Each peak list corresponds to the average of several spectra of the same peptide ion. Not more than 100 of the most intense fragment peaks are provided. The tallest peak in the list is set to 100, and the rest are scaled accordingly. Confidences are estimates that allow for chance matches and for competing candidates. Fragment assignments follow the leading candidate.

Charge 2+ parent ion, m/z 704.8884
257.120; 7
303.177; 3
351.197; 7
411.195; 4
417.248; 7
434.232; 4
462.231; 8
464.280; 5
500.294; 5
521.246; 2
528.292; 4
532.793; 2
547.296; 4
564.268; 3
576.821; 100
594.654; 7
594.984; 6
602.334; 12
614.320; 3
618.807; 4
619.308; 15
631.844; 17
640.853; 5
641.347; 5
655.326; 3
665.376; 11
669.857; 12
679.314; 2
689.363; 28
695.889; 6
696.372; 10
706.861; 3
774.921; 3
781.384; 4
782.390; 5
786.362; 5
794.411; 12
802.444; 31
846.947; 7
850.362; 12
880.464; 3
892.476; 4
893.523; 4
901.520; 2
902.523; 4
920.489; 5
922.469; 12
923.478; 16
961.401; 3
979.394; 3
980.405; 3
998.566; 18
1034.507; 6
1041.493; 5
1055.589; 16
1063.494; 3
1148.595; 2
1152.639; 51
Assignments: b3+ 257.12, y2+ 303.18, internal-PGPV 351.20, b5+ 411.20, internal-PGPVL 464.28, y9++ 528.29, y10++ 576.82, y4+ 602.33, y11-H2O++ 631.84, y11++ 640.85, y11++ isotope 641.35, y5+ 689.36, parent-NH3++ 696.37, y6+ 802.44, y7+ 901.52, y8+ 998.57, y9+ 1055.59, y10+ 1152.64
Call: GAQPGPVLSWLQR (almost certain, 99%)
Formula: C64H101N19O17 | Calculated mass: 1407.7623 Da | Matched intensity: 59% | Stretches of unproven order: G1-A2, W10-L11, Q12-R13

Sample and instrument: organism=Zea mays. Fragmentation method: CID.